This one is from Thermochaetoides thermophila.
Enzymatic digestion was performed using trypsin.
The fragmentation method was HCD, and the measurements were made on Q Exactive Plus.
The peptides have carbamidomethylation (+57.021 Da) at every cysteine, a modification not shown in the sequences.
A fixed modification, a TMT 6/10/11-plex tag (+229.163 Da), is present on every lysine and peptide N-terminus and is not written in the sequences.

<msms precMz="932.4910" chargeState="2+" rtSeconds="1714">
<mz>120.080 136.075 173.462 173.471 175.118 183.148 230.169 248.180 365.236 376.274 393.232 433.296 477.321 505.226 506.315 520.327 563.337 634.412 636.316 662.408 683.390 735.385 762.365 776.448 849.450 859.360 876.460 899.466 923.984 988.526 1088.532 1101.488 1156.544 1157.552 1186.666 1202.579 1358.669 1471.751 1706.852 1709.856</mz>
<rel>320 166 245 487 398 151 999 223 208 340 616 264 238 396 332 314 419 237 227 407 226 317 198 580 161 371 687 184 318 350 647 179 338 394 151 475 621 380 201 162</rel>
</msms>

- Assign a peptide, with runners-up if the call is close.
  1. YLGVNPDVVMIGSDR 99%

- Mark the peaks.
  175.118 y1+ | 876.460 y8+ | 1088.532 y10+ | 1202.579 y11+ | 1358.669 y13+ | 1471.751 y14+ | 393.232 b1+ | 506.315 b2+ | 563.337 b3+ | 662.408 b4+ | 776.448 b5+ | 988.526 b7+ | 1186.666 b9+ | 365.236 a1+ | 634.412 a4+ | 923.984 precursor-NH3++ | 136.075 imm. Y | 230.169 cleaved tag

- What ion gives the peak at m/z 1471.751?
  What appears at m/z 1471.751 is y14+, namely the last 14 residues (LGVNPDVVMIGSDR), charge 1+.

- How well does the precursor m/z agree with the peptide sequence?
  The calculated value is m/z 932.4954, and the resulting error is -4.8 ppm.

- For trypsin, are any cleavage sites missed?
  Zero.

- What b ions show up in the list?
  b1, b2, b3, b4, b5, b7 and b9.